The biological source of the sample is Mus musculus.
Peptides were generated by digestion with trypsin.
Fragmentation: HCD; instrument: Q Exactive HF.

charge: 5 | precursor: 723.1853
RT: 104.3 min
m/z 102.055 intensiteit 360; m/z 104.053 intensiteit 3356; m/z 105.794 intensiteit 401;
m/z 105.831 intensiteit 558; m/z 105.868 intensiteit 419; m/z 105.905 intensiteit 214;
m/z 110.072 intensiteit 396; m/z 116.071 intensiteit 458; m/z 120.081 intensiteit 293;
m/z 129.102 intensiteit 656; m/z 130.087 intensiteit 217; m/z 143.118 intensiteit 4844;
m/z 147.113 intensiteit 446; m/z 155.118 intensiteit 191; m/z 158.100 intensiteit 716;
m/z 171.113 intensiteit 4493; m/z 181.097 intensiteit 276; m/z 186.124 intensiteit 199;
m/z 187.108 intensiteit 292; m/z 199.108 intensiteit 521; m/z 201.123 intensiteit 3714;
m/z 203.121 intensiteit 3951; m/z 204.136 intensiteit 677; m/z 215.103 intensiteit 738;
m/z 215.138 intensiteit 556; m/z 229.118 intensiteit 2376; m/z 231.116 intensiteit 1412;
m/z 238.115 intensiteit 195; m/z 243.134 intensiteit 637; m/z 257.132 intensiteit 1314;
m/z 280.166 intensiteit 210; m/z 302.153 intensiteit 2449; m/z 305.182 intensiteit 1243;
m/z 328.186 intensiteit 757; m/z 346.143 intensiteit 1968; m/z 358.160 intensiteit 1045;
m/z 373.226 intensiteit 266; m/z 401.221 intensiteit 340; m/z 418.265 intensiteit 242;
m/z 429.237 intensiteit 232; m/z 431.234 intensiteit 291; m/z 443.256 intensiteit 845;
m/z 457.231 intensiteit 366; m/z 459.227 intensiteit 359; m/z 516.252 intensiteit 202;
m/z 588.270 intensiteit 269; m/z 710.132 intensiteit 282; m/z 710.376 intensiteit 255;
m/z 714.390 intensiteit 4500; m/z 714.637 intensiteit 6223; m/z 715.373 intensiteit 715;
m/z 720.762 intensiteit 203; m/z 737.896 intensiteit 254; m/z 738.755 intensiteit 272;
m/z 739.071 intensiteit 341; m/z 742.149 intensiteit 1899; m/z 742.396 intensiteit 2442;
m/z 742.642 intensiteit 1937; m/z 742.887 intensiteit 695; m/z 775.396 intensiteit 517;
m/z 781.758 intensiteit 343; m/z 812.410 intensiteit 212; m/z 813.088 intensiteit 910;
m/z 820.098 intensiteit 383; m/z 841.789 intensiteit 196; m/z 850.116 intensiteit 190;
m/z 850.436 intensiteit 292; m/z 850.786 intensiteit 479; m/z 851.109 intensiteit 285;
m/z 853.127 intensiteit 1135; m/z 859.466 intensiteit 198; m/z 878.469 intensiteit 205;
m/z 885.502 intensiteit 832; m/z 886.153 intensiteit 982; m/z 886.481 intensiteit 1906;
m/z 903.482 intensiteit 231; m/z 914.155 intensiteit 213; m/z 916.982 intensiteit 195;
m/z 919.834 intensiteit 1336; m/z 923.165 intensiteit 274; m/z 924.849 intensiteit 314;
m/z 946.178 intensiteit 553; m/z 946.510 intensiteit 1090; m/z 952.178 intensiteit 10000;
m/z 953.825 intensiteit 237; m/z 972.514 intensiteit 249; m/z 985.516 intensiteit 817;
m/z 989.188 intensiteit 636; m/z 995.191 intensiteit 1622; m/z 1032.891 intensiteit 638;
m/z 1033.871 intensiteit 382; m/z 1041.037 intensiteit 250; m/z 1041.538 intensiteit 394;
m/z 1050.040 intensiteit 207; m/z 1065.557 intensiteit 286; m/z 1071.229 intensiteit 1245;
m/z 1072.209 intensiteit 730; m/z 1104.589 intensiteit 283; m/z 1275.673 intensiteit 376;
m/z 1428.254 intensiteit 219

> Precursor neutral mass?
Taking the proton mass 1.00728 off the m/z and then multiplying by 5 gives 3610.890 Da.

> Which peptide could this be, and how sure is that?
AVMVDLEPTVVDEVRAGTYRQLFHPEQLITGK (0.99)

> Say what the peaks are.
102.055 immonium E; 104.053 immonium M; 110.072 immonium H; 120.081 immonium F; 129.102 y1-H2O+; 130.087 y1-NH3+; 143.118 a2+; 147.113 y1+; 171.113 b2+; 181.097 int PT-H2O; 186.124 y2-H2O+; 187.108 y2-NH3+; 199.108 int PT; 201.123 y4-NH3++; 203.121 int VM-CO; 204.136 y2+; 215.103 int VD; 215.138 int IT; 229.118 int DL; 231.116 int VM; 243.134 int LE; 302.153 b3+; 305.182 y3+; 328.186 int VDL; 346.143 int MVD; 358.160 int DLE; 373.226 a4+; 401.221 b4+; 418.265 y4+; 443.256 y8++; 457.231 int VDLE; 459.227 int MVDL; 516.252 b5+; 781.758 y20+++; 820.098 y21+++; 853.127 y22+++; 885.502 y8+; 886.153 y23+++; 886.481 y23+++ M+1; 919.834 y24+++; 952.178 y25+++; 995.191 y26+++; 1032.891 y27+++; 1065.557 b28+++; 1071.229 y28+++

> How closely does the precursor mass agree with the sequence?
Theory gives m/z 723.1836; the error is then +2.3 ppm.

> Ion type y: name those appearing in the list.
y1, y2, y3, y4, y8, y20, y21, y22, y23, y24, y25, y26, y27 and y28.